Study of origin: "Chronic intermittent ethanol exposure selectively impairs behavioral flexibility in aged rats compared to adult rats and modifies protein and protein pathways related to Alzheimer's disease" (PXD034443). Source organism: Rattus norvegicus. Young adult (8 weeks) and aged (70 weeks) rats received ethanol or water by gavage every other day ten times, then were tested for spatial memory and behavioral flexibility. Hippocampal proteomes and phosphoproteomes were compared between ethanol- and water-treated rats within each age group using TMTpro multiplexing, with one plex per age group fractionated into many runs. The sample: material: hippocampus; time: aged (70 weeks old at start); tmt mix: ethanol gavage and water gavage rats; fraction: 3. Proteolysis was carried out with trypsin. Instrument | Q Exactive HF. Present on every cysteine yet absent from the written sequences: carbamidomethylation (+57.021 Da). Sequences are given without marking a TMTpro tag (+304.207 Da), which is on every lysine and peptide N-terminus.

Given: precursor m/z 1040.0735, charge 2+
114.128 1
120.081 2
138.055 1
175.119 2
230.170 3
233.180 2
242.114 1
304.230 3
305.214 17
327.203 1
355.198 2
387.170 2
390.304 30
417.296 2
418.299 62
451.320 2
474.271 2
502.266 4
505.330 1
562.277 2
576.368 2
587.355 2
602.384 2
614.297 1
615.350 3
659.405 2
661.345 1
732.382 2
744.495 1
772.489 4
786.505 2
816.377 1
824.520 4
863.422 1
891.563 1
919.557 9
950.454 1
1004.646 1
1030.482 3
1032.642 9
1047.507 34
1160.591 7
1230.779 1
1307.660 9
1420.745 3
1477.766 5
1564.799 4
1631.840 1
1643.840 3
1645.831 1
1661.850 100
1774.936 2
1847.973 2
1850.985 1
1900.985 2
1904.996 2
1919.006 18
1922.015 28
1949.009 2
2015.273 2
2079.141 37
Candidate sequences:
* IPSGLFIPSMAVGAMAGR (confidence 99%)
Mods: only the fixed ones; Monoisotopic mass: 2078.1341 Da; Precursor error: -0.8 ppm; Cleavages seen: 13 of 17; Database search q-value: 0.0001; Source protein: H(+)/Cl(-) exchange transporter 4 (Clcn4, P51794); Position in protein: 451-468; Taxon: Rattus norvegicus; Precursor neutral mass: 2078.132 Da
What each peak is:
F immonium: 120.081
y1: 175.119
internal PSG: 242.114
cleaved tag: 305.214
internal PSGL: 355.198
internal PSMA: 387.170
a1: 390.304
b1: 418.299
internal PSGLF: 502.266
y6: 562.277
b3: 602.384
internal PSGLFI: 615.350
b4: 659.405
y7: 661.345
y8: 732.382
a5: 744.495
b5: 772.489
y9: 863.422
a6: 891.563
b6: 919.557
y10: 950.454
a7: 1004.646
y11-NH3: 1030.482
b7: 1032.642
y11: 1047.507
y12: 1160.591
y13: 1307.660
y14: 1420.745
y15: 1477.766
y16: 1564.799
y17-H2O: 1643.840
y17: 1661.850
precursor: 2079.141